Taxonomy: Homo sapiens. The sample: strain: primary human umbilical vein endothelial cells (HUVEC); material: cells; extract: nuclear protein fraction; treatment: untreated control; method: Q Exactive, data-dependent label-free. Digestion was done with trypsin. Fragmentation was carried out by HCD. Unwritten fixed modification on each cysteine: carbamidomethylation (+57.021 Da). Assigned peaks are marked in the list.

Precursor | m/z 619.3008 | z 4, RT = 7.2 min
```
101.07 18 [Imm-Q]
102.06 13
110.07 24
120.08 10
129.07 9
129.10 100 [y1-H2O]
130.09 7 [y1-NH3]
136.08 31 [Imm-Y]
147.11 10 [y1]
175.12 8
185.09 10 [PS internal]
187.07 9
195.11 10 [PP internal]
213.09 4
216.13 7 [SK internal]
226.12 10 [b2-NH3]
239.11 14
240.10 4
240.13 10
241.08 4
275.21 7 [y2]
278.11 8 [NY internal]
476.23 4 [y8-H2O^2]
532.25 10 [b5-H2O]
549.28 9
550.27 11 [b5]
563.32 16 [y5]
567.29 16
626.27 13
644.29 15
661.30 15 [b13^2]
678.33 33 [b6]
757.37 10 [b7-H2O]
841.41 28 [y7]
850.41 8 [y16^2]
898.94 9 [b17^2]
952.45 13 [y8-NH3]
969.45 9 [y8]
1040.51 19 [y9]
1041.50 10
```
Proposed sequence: KNYGSQPPSSSTSLAQYDSNSKK
Match probability: 99%
Next best: none
PTMs: none | Bond coverage: 11 of 22 | Source protein: Cytoplasmic tyrosine-protein kinase BMX (BMX, P51813) | Location: 200-222 | Taxon: Homo sapiens | Order not fixed by the main ion series: K1-S5, P8-S13, S19-S21